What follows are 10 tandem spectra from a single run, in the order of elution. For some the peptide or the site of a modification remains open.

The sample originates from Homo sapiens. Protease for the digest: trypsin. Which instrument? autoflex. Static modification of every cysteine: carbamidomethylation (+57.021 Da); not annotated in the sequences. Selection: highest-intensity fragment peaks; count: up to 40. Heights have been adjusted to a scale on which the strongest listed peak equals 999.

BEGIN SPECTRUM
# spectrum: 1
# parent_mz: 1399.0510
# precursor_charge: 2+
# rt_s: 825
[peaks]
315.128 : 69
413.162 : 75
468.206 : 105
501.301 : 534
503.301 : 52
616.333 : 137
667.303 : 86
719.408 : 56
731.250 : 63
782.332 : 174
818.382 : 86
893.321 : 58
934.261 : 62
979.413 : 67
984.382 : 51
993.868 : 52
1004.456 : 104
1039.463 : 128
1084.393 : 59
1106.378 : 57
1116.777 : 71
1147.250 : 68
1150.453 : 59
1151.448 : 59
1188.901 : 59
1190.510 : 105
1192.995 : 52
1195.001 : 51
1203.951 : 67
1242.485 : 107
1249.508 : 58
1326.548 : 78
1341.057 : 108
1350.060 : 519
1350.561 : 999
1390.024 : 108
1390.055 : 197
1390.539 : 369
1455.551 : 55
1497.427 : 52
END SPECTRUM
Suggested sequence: EGQPSPADEKGNDS[Phospho]DGEGESDDPEKK
Estimated confidence: probable
Other contenders: none found
Peaks accounted for:
315.128	b3
413.162	int. PADE
468.206	int. PSPAD
501.301	y4
616.333	y5
667.303	b7
782.332	b8
818.382	y7
1004.456	y9
1039.463	b10
1188.901	b23-NH3++
1190.510	y11
1192.995	y23-H3PO4++
1350.060	parent-H3PO4++
1350.561	parent-H3PO4++ isotope
1390.055	parent-H2O++
1390.539	parent-NH3++

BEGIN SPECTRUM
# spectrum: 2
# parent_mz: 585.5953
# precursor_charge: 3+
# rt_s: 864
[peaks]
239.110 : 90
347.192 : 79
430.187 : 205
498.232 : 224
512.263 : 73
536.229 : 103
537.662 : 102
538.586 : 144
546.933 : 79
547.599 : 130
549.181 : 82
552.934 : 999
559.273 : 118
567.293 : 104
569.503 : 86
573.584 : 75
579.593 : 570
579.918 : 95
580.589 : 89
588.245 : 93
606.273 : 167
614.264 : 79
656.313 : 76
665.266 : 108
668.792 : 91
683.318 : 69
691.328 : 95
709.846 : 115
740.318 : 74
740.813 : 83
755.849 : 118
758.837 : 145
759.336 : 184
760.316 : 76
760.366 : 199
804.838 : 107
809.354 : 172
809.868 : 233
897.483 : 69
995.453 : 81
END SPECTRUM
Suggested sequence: HTYQTEPDRT[Phospho]VAEK
Estimated confidence: secure
Other contenders: none found
Peaks accounted for:
239.110	b2
347.192	y3
498.232	y8++
552.934	parent-H3PO4+++
579.593	parent-H2O+++
579.918	parent-NH3+++
606.273	b10-H3PO4++
614.264	b5-NH3
668.792	y11-NH3++
691.328	b12-H3PO4++
709.846	y12-H3PO4++
740.318	b12++
740.813	b12++ isotope
755.849	b13-H3PO4++
758.837	y12++
759.336	y12++ isotope
760.316	b6
760.366	y13-H3PO4++
804.838	b13++
809.354	y13++
897.483	y8-H3PO4
995.453	y8

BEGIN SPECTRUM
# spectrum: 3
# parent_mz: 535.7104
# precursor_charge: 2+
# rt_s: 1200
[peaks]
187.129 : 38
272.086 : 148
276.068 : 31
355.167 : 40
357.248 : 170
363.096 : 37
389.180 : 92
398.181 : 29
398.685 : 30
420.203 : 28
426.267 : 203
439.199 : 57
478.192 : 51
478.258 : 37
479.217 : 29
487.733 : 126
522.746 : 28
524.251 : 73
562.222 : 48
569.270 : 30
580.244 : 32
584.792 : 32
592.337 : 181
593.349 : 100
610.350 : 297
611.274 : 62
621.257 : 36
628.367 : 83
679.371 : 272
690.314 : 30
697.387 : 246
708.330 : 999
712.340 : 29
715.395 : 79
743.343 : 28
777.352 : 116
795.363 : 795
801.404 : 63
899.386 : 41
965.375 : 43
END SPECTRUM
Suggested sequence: DCSPSS[Phospho]PLK
Estimated confidence: secure
Other contenders: none found
Peaks accounted for:
276.068	b2
357.248	y3
363.096	b3
389.180	y7-H2O++
398.181	y7++
398.685	y7++ isotope
426.267	y4-H3PO4
478.192	y8++
524.251	y4
562.222	int. PSS[Phospho]PL
610.350	y6-H3PO4
611.274	y5
690.314	y6-H2O
697.387	y7-H3PO4
708.330	y6
777.352	y7-H2O
795.363	y7

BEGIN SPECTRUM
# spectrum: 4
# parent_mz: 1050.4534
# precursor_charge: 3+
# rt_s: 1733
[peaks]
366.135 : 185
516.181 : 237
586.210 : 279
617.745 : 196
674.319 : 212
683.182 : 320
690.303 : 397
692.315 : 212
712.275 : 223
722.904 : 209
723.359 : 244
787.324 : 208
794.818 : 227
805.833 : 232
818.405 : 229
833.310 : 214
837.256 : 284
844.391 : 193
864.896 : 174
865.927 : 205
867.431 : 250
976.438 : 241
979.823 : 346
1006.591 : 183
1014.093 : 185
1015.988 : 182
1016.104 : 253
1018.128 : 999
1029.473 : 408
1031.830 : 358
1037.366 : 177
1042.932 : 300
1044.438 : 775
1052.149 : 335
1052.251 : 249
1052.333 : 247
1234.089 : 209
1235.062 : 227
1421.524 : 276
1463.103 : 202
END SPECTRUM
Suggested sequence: SHM[Oxidation]SGS[Phospho]PGPGGSNTAPSTPVIGGSDKPGMEEK
Estimated confidence: outside chance
Other contenders: S[Phospho]HM[Oxidation]SGSPGPGGSNTAPSTPVIGGSDKPGMEEK (outside chance); SHM[Oxidation]S[Phospho]GSPGPGGSNTAPSTPVIGGSDKPGMEEK (outside chance)
The fragments leave the site open.
Peaks accounted for (best match):
516.181	b5
683.182	b6
690.303	y6
818.405	y7
837.256	b8
1044.438	parent-H2O+++
1234.089	y26++
1421.524	b15

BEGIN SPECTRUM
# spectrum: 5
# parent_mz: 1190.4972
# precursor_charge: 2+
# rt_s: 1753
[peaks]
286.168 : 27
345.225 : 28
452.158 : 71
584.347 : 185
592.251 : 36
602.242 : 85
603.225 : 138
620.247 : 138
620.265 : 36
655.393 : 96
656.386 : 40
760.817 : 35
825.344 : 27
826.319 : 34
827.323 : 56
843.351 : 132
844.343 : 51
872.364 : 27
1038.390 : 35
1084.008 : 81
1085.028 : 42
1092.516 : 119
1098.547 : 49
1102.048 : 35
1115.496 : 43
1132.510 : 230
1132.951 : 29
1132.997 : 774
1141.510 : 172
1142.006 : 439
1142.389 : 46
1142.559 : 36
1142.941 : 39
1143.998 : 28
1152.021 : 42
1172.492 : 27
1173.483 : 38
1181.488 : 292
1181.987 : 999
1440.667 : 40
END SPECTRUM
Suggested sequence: QRS[Phospho]PAPGS[Phospho]PDEEGGAEAPAAGIR
Estimated confidence: probable
Other contenders: none found
Peaks accounted for:
345.225	y3
452.158	b3
584.347	y6
602.242	b5-H2O
603.225	b5-NH3
620.247	b5
655.393	y7
843.351	b8-H3PO4
872.364	y18-NH3++
1038.390	b9
1098.547	y12
1141.510	parent-H3PO4++
1142.006	parent-H3PO4++ isotope
1181.488	parent-H2O++
1181.987	parent-NH3++

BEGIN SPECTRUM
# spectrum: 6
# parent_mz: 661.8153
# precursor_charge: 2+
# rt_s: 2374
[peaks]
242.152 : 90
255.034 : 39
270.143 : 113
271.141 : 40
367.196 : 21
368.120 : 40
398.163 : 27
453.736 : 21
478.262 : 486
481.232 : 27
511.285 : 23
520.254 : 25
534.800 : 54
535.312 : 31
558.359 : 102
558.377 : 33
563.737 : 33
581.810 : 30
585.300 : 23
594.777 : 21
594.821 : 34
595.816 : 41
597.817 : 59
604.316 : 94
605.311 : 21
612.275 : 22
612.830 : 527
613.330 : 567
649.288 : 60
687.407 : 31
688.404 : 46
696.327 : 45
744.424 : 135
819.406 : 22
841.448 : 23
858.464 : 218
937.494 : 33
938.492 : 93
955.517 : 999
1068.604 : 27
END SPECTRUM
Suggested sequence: S[Phospho]SLPNGEGLQLK
Estimated confidence: favoured
Other contenders: SS[Phospho]LPNGEGLQLK (outside chance)
The fragments leave the site open.
Peaks accounted for (best match):
255.034	b2
270.143	b3-H3PO4
367.196	b4-H3PO4
368.120	b3
398.163	int. PNGE
478.262	y9++
481.232	b5-H3PO4
534.800	y10++
558.359	y5
612.830	parent-H3PO4++
613.330	parent-H3PO4++ isotope
687.407	y6
744.424	y7
841.448	y8-NH3
858.464	y8
937.494	y9-H2O
938.492	y9-NH3
955.517	y9
1068.604	y10

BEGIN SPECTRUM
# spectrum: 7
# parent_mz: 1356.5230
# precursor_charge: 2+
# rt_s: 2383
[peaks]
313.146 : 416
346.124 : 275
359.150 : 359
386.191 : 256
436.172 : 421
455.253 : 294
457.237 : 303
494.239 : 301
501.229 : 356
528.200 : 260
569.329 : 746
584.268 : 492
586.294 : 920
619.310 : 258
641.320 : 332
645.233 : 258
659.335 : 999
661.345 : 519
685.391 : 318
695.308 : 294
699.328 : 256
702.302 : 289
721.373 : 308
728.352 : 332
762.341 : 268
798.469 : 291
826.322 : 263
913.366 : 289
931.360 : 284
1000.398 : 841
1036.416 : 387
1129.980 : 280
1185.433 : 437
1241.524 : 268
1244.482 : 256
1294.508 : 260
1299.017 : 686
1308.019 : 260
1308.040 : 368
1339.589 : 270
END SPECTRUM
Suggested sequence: GLNTSQES[Phospho]DDDILDESSS[Phospho]PEGTQK
Estimated confidence: uncertain
Other contenders: GLNTS[Phospho]QESDDDILDESSS[Phospho]PEGTQK (outside chance)
The fragments leave the site open.
Peaks accounted for (best match):
584.268	b6-NH3
641.320	y6-H2O
659.335	y6
728.352	y7-H3PO4
913.366	y8
1000.398	y9

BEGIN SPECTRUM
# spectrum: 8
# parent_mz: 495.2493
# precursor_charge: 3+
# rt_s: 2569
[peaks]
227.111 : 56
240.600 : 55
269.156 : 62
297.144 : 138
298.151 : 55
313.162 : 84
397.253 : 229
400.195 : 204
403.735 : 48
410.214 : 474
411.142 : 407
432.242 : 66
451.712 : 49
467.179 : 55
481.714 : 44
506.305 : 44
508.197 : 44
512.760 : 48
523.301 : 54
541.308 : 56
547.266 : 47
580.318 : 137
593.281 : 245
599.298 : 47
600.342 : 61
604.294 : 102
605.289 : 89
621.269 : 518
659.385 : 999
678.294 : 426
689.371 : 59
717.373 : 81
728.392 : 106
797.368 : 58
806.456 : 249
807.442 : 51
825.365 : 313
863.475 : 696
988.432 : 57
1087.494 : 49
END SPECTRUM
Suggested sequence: SRS[Phospho]PLGFYVHLK
Estimated confidence: probable
Other contenders: none found
Peaks accounted for:
227.111	b2-NH3
313.162	b3-H3PO4
397.253	y3
400.195	int. YVH
403.735	y6++
410.214	b4-H3PO4
411.142	b3
432.242	y7++
508.197	b4
523.301	b5-H3PO4
547.266	int. FYVH
580.318	b6-H3PO4
593.281	a5
621.269	b5
659.385	y5
678.294	b6
797.368	a7
806.456	y6
825.365	b7
863.475	y7
988.432	b8
1087.494	b9

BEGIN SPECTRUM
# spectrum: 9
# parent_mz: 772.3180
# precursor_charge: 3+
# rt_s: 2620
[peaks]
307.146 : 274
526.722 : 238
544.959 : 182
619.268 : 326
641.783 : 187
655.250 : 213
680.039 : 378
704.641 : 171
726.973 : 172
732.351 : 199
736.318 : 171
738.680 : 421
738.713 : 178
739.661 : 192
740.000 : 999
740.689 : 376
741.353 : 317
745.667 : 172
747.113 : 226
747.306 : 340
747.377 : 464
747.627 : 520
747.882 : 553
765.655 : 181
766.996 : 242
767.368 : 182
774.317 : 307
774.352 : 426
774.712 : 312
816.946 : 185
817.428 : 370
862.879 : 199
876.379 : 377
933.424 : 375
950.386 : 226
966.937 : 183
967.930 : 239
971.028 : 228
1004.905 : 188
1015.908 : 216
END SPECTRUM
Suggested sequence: HFSISGCPLY[Phospho]HNLSADECK
Estimated confidence: outside chance
Other contenders: HFSIS[Phospho]GCPLYHNLSADECK (outside chance); HFS[Phospho]ISGCPLYHNLSADECK (outside chance)
The fragments leave the site open.
Peaks accounted for (best match):
307.146	y2
739.661	parent-H3PO4+++
747.306	b12++
1004.905	b17++
1015.908	y17++

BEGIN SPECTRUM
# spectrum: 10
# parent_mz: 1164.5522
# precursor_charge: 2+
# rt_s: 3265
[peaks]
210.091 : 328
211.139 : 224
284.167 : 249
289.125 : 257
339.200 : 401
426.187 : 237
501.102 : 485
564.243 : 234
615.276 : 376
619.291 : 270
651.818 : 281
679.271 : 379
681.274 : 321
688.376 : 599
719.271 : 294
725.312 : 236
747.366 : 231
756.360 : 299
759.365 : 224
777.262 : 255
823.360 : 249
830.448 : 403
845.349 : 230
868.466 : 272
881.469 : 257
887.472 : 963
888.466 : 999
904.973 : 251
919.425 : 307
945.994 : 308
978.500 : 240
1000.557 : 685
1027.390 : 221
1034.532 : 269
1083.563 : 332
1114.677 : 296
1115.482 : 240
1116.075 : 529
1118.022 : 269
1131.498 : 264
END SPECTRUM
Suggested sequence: YLM[Oxidation]AS[Phospho]DPNLQVLGAAYIQHK
Estimated confidence: probable
Other contenders: none found
Peaks accounted for:
284.167	y2
501.102	int. M[Oxidation]AS[Phospho]D
564.243	b5-H3PO4
679.271	b6-H3PO4
688.376	y5
830.448	y7
868.466	y16-H3PO4++
887.472	y8
1000.557	y9